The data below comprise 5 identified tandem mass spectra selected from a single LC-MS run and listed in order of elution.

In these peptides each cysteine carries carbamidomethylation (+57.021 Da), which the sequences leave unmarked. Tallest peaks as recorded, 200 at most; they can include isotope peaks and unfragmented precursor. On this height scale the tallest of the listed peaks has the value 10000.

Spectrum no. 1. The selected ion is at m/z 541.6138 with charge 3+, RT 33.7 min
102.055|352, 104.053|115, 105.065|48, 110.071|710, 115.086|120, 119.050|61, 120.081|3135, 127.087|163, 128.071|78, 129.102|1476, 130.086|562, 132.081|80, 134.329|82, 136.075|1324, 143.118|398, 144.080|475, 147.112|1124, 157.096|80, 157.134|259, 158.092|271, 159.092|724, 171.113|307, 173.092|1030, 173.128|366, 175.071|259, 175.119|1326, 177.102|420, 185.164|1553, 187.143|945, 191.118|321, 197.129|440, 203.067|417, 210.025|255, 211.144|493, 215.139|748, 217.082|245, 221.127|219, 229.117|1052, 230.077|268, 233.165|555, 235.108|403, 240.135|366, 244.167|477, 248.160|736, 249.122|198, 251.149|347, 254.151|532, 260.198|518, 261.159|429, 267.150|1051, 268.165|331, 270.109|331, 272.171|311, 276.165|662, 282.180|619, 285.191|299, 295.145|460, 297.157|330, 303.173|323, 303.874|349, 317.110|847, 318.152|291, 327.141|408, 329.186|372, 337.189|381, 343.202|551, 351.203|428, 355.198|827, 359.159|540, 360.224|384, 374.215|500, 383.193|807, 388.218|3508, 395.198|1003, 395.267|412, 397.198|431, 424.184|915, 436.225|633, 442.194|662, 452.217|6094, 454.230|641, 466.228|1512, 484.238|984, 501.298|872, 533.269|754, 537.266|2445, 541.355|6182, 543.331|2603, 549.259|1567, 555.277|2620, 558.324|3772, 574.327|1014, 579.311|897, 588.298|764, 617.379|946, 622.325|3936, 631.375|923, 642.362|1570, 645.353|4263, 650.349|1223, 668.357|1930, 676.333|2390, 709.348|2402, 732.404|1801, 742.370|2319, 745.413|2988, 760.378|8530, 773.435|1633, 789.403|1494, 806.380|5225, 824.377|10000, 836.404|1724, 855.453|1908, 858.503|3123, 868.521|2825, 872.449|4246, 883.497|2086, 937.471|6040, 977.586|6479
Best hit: AEGTLTLIDSGIGM(+15.99)TK, confident
Formula: C68H119N17O26S
Monoisotopic mass: 1621.8233 Da
Bonds covered: 9 of 15
Neutral mass: 1621.820 Da
Annotated peaks: 102.06 E immonium, 104.05 M immonium, 129.10 y1-H2O, 130.09 y1-NH3, 147.11 y1, 173.09 a2, 248.16 y2, 359.16 b4, 388.22 y4-CH4SO, 395.20 y3, 452.22 y4, 454.23 b5-H2O, 555.28 b6-H2O, 558.32 y6-CH4SO, 622.33 y6, 645.35 y7-CH4SO, 668.36 b7-H2O, 709.35 y7, 806.38 y8-H2O, 824.38 y8, 937.47 y9

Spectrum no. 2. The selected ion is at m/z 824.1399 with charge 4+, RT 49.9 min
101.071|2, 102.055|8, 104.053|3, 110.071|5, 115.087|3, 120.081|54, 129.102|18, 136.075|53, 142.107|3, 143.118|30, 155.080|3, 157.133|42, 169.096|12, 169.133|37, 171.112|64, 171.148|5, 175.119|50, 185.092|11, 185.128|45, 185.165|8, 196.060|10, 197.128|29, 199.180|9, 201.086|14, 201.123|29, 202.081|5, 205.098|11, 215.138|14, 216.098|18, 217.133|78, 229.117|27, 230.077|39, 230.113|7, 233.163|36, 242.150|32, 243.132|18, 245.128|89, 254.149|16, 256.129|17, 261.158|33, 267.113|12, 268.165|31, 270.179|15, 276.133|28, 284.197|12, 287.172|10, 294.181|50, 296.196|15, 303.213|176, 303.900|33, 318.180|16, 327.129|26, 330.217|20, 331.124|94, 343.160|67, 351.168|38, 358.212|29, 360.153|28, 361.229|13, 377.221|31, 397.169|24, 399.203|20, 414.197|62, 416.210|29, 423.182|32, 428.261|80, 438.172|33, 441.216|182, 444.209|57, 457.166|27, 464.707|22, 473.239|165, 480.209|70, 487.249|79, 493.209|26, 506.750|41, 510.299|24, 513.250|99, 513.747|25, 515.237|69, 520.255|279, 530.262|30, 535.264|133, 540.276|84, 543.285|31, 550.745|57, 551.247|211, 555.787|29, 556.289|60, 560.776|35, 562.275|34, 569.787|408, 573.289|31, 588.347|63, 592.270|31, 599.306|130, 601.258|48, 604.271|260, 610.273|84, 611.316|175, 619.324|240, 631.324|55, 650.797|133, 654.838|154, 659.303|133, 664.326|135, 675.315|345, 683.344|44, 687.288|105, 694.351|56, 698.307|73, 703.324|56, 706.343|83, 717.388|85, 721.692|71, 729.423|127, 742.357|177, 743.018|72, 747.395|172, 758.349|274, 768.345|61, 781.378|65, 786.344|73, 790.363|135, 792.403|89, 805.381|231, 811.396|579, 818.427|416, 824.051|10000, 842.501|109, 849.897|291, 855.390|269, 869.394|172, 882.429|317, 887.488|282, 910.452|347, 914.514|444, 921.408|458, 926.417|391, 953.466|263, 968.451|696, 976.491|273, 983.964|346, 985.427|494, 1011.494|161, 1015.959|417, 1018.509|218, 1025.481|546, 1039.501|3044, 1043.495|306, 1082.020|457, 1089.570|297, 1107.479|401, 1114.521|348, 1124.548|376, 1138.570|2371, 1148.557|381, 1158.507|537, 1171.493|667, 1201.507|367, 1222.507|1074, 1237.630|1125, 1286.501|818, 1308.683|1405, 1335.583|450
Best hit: IAEERPDVEVVAINDPFIDGEYM(+15.99)AYM(+15.99)FK, confident
Formula: C148H221N33O48S2
Monoisotopic mass: 3292.5308 Da
Bonds covered: 15 of 27
Neutral mass: 3292.530 Da
Annotated peaks: 102.06 E immonium, 104.05 M immonium, 120.08 F immonium, 129.10 y1-H2O, 136.08 Y immonium, 143.12 int VA-CO, 157.13 a2, 171.11 int VA, 185.13 b2, 201.09 int AE, 201.12 int VE-CO, 202.08 int ND-CO, 217.13 int PF-CO, 229.12 int VE, 230.08 int ND, 233.16 int FI-CO, 245.13 int PF, 261.16 int FI, 270.18 int VVA, 284.20 int VAI, 294.18 y2, 327.13 int NDP, 343.16 int IND, 358.21 int PFI, 360.15 int DPF, 414.20 int AIND, 441.22 y3, 473.24 int DPFI, 493.21 y7^2, 520.26 b9^2, 530.26 int PFIDG, 540.28 y4-CH4SO, 560.78 b10-H2O^2, 569.79 b10^2, 599.31 b5, 604.27 y4, 611.32 y5-CH4SO, 619.32 b11^2, 654.84 b12^2, 659.30 int PFIDGE, 675.32 y5, 758.35 y6-CH4SO, 811.40 b7, 910.45 b8, 921.41 y7-CH4SO, 985.43 y7, 1039.50 b9, 1082.02 b20-NH3^2, 1107.48 y9-CH4SO, 1138.57 b10, 1171.49 y9, 1222.51 y10-CH4SO, 1237.63 b11, 1286.50 y10, 1308.68 b12, 1335.58 y11-CH4SO

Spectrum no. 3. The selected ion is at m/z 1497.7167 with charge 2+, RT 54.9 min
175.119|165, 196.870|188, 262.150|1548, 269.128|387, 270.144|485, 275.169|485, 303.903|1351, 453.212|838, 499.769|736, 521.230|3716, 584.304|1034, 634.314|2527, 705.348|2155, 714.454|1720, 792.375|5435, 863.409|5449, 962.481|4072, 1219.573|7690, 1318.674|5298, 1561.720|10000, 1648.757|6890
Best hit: ISSINSISALCEASGADVQEVASAIGSDSR, fairly confident
Formula: C121H204N36O50S
Monoisotopic mass: 2993.4248 Da
Bonds covered: 12 of 29
Neutral mass: 2993.419 Da
Annotated peaks: 175.12 y1, 262.15 y2, 270.14 b3-H2O, 521.23 y5, 584.30 b6-H2O, 634.31 y6, 705.35 y7, 792.38 y8, 863.41 y9, 962.48 y10, 1219.57 y12, 1318.67 y13, 1561.72 y16, 1648.76 y17

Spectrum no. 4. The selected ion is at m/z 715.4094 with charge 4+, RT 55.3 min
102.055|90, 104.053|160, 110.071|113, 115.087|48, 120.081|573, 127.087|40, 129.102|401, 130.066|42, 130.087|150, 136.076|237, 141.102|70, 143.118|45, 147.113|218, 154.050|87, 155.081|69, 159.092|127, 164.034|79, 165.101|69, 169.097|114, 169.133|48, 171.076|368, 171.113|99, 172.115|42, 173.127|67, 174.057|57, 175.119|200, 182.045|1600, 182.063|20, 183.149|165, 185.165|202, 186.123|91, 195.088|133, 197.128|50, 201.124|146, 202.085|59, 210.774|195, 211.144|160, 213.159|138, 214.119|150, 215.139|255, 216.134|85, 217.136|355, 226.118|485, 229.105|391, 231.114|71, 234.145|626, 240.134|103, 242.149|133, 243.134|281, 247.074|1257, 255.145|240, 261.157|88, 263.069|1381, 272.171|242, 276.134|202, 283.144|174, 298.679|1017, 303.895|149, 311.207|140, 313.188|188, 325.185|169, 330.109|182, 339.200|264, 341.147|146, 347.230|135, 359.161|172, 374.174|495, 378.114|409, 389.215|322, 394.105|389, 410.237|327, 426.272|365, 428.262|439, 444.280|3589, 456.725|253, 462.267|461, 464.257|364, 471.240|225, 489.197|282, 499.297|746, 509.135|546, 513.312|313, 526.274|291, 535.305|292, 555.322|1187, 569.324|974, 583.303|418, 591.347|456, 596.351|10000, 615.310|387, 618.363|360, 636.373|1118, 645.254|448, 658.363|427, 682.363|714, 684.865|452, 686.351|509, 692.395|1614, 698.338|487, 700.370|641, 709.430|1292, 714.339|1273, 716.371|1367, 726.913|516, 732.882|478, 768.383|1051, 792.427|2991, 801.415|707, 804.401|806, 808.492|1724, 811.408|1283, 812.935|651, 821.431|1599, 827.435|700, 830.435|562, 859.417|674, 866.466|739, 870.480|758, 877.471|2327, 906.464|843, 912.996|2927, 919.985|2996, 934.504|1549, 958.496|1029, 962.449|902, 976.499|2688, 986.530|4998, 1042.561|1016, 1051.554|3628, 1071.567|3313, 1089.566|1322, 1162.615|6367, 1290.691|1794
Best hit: VKGYLGPDQLPQALSGVDLVVIPAGVPR, fairly confident
Formula: C131H216N34O37
Monoisotopic mass: 2857.6066 Da
Bonds covered: 14 of 27
Neutral mass: 2857.608 Da
Annotated peaks: 136.08 Y immonium, 175.12 y1, 186.12 y3^2, 211.14 b2-NH3, 226.12 int PAG, 255.15 y2-NH3, 272.17 y2, 298.68 y6^2, 313.19 int QAL, 325.19 int PAGV, 339.20 int QLP, 341.15 int PDQ, 410.24 int LPQA, 428.26 y4, 462.27 int KGYL, 471.24 b9-NH3^2, 499.30 y5, 596.35 y6, 618.36 b6, 709.43 y7, 808.49 y8, 812.94 b16^2, 830.44 b8, 919.99 b18^2, 958.50 b9, 1071.57 b10
Probable co-eluting peptide: DMMDM(+15.99)LEFAGLHGVKPMIETFPLSK, 4+, precursor 714.10. Ions: 147.11 y1, 234.15 y2, 247.07 b2, 347.23 y3, 378.11 b3, 444.28 y4, 591.35 y5, 692.40 y6, 1162.62 y10

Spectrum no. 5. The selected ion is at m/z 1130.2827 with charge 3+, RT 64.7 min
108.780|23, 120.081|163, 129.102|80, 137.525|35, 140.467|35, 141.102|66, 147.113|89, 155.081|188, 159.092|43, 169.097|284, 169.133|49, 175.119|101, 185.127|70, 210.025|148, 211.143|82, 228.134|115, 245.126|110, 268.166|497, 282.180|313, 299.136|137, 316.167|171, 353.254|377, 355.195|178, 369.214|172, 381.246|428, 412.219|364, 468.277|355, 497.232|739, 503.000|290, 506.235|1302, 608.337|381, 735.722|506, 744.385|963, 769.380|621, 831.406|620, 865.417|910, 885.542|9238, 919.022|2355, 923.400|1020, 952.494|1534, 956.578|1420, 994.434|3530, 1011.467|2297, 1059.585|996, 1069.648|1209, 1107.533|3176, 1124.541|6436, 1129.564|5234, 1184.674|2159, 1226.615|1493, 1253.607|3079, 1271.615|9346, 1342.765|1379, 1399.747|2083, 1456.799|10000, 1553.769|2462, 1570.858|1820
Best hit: QHSQTMLNALFPALPGLIGGSADLAPSNLTLLK, fairly confident
Formula: C152H250N40O45S
Monoisotopic mass: 3387.8224 Da
Bonds covered: 12 of 32
Neutral mass: 3387.826 Da
Annotated peaks: 120.08 F immonium, 129.10 y1-H2O, 141.10 int PA-CO, 147.11 y1, 155.08 int PG, 169.10 int PA, 185.13 int AL, 211.14 int LP, 228.13 int LN, 245.13 int FP, 268.17 int LPG, 282.18 int PAL, 299.14 int PSN, 316.17 int FPA, 369.21 int LAPS, 381.25 int LPGL, 412.22 int PSNL, 497.23 b9-H2O^2, 506.24 b9^2, 885.54 y8, 919.02 y19^2, 923.40 b8-NH3, 956.58 y9, 994.43 b9-NH3, 1011.47 b9, 1069.65 y10, 1107.53 b10-NH3, 1124.54 b10, 1184.67 y11, 1253.61 b11-H2O, 1271.62 b11, 1342.77 y13, 1399.75 y14, 1456.80 y15

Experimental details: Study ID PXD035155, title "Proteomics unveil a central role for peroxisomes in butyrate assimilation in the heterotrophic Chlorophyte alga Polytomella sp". Source organism: Polytomella sp. SAG 198.80. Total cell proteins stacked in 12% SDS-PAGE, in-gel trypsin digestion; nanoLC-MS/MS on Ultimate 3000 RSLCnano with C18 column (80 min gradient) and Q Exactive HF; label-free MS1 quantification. Experimental condition: strain: SAG 198.80; material: cells; medium: HBP medium with butyrate (1 gC/L); time: exponential growth phase. Proteins were digested with trypsin. Acquired on Q Exactive HF.